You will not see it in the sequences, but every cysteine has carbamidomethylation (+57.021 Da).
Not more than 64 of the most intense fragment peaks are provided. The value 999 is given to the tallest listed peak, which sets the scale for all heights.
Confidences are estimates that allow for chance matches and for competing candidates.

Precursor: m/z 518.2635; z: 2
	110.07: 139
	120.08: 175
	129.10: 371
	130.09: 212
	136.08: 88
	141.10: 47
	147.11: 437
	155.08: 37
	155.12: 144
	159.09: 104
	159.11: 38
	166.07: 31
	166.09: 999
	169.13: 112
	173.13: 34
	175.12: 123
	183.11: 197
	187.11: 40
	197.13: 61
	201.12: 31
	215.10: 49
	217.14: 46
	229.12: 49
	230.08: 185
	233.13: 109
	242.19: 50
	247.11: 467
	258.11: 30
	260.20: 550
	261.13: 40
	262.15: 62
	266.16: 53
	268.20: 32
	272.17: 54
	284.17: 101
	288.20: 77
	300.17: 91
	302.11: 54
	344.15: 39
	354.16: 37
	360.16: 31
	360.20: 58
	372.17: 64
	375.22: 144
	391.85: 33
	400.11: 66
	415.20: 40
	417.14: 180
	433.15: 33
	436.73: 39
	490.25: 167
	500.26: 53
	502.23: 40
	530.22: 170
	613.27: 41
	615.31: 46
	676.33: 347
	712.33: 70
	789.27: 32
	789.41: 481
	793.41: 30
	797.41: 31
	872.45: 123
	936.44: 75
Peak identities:
mz,ion
147.11,y1
260.20,y2
375.22,y3
490.25,y4
676.33,y5
789.41,y6
936.44,y7
247.11,b2
360.20,b3
129.10,y1-H2O
130.09,y1-NH3
242.19,y2-H2O
872.45,y7-CH4SO
183.11,b2-CH4SO
712.33,b6-CH4SO
344.15,int. DDL
415.20,int. IWD
417.14,int. WDD
530.22,int. IWDD
159.09,imm W
Match: VM[Oxidation]IWDDLK (prob. 0.99)
Modifications: oxidation on M2; Chemical formula: C47H74N10O14S; Precursor error: +1.7 ppm; From protein: WD repeat domain phosphoinositide-interacting protein 3 (WDR45B, Q5MNZ6); Measured neutral mass: 1034.512 Da; Stretches of unproven order: none

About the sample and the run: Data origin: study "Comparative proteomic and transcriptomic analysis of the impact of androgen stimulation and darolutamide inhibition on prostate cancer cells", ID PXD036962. Taxonomy: Homo sapiens. Experimental condition: strain: VCaP; material: prostate cancer cell line. Digestion: trypsin. Instrument and fragmentation method: Q Exactive Plus, HCD.